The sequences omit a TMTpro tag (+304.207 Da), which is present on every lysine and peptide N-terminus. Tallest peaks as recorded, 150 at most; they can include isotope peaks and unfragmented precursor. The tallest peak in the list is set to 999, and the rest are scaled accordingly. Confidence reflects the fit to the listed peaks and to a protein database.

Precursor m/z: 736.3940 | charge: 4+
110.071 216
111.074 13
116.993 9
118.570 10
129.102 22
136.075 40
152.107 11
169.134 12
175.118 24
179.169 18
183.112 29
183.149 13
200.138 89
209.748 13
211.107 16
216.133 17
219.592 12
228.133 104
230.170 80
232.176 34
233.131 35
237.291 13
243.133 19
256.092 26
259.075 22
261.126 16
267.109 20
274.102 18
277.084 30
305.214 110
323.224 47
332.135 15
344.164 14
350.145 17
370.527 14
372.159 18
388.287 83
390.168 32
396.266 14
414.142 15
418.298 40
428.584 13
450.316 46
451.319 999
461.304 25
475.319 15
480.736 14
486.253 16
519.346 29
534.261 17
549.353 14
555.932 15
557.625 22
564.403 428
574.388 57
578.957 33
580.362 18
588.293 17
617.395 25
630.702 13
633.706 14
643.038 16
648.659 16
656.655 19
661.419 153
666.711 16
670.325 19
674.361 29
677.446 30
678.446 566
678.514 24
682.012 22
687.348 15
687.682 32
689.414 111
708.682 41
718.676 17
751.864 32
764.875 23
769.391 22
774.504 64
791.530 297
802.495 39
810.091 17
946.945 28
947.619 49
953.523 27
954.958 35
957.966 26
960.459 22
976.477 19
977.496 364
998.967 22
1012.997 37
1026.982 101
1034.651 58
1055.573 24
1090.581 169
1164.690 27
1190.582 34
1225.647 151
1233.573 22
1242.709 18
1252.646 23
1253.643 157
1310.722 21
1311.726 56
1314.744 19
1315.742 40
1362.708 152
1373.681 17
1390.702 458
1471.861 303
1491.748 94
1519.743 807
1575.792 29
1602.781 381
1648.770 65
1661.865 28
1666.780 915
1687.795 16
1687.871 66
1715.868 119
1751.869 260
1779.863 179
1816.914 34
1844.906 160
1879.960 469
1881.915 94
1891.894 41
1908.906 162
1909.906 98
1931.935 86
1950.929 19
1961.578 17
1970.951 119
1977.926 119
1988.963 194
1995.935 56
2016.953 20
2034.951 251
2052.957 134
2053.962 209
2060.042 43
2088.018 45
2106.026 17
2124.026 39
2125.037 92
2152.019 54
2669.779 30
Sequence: TREGNDLYHEM(ox)IESGVINLK
Probability: 0.99
Close rivals: none found
Calculated monoisotopic mass: 2941.5465 Da; Matched intensity: 75%; Order taken from the database: T1-D6
Annotated peaks: 110.071 [immonium H], 111.074 [immonium H 13C], 136.075 [immonium Y], 200.138 [internal IN-CO], 228.133 [internal IN], 233.131 [internal M(ox)I-CO], 243.133 [internal IE], 256.092 [internal ESG-H2O], 259.075 [internal EM(ox)-H2O], 261.126 [internal M(ox)I], 267.109 [internal HE], 274.102 [internal ESG], 277.084 [internal EM(ox)], 305.214 [tag ion], 372.159 [internal EM(ox)I-H2O], 390.168 [internal EM(ox)I], 396.266 [y4^2+], 414.142 [internal HEM(ox)], 451.319 [y1], 480.736 [b6-NH3^2+], 564.403 [y2], 661.419 [y3-NH3], 678.446 [y3], 687.348 [b9-NH3^2+], 751.864 [b10-NH3^2+], 774.504 [y4-NH3], 791.530 [y4], 947.619 [y6], 954.958 [b13^2+], 977.496 [b6], 1026.982 [b15^2+], 1034.651 [y7], 1090.581 [b7], 1225.647 [a8], 1253.643 [b8], 1362.708 [a9], 1373.681 [b9-NH3], 1390.702 [b9], 1491.748 [a10], 1519.743 [b10], 1602.781 [b11-CH4SO], 1648.770 [b11-H2O], 1666.780 [b11], 1715.868 [b12-CH4SO], 1751.869 [a12], 1779.863 [b12], 1844.906 [b13-CH4SO], 1891.894 [b13-NH3], 1908.906 [b13], 1909.906 [b13 13C], 1931.935 [b14-CH4SO], 1977.926 [b14-H2O], 1988.963 [b15-CH4SO], 1995.935 [b14], 2034.951 [b15-H2O], 2052.957 [b15], 2053.962 [b15 13C], 2088.018 [b16-CH4SO], 2124.026 [a16], 2125.037 [a16 13C], 2152.019 [b16]

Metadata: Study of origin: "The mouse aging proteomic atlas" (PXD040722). Sample from Mus musculus. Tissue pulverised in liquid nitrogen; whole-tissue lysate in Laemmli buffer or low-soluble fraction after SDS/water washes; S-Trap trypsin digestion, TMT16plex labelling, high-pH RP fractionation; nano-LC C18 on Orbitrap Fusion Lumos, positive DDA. Enzymatic digestion was performed using trypsin. The data come from Orbitrap Fusion Lumos.